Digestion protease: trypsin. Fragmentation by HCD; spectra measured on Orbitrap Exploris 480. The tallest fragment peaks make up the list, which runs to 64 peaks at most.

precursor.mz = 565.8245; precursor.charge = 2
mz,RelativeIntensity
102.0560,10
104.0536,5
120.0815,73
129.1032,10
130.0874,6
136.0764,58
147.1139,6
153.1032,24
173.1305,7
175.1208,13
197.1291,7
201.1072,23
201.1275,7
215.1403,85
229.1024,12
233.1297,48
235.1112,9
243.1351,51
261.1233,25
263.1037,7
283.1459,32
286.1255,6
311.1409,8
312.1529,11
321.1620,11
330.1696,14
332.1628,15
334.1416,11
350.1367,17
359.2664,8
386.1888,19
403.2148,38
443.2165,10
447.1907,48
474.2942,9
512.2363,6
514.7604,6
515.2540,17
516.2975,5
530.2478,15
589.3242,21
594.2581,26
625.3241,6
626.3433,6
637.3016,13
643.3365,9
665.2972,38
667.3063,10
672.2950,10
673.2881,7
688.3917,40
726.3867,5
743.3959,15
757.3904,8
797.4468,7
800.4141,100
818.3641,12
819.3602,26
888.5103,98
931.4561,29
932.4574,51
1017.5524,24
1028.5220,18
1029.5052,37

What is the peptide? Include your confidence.
LESLVDDLVK
Confidence in the match: firm, 99%

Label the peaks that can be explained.
888.5103  y8+
215.1403  a2+
243.1351  b2+
688.3917  y6+
1017.5524  y9+
589.3242  y5+
330.1696  b3+
443.2165  int. LVDD
129.1032  y1-H2O+
102.0560  imm. E
474.2942  y4+
359.2664  y3+
130.0874  y1-NH3+
147.1139  y1+

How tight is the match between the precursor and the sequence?
We calculate m/z 565.8188, so the error is +10.1 ppm.

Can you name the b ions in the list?
b2 and b3.